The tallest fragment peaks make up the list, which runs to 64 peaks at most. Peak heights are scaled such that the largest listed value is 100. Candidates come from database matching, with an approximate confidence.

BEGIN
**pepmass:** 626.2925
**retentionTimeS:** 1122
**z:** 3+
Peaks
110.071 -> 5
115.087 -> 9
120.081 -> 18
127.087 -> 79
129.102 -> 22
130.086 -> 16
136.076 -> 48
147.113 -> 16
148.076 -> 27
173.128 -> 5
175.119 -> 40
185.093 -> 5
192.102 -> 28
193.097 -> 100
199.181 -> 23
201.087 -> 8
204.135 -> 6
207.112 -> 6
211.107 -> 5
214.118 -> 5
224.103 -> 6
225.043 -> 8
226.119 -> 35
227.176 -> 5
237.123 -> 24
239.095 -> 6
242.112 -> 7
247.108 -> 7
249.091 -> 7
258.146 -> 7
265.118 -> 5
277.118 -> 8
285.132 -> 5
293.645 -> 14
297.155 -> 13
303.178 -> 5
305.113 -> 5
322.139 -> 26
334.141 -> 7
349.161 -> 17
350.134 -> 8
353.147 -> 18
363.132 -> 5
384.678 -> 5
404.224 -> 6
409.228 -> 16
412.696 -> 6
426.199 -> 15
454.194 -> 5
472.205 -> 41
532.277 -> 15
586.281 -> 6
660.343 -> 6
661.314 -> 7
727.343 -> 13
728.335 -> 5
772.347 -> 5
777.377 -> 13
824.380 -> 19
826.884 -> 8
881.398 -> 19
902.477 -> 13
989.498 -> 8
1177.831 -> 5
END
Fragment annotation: immonium H = 110.071, a1 = 127.087, y1 = 175.119, a2 = 214.118, b2-18 = 224.103, b2 = 242.112, y4^2 = 285.132, internal PQA = 297.155, b3-18 = 353.147, y3 = 409.228, y7^2 = 412.696, internal PQAE = 426.199, b4-18 = 454.194, b4 = 472.205, y6 = 727.343, y7 = 824.380, y8 = 881.398
Peptide: [Carbamidomethyl]-PSETPQAEVGPTGC[Carbamidomethyl]PHR, probability 70%

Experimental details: organism=Homo sapiens. Sample details: strain: HEK293T; material: cells; genotype: control shRNA; extract: anti-FLAG immunoprecipitation. Digestion enzyme: trypsin. For these measurements the instrument was Q Exactive and fragmentation was done by HCD.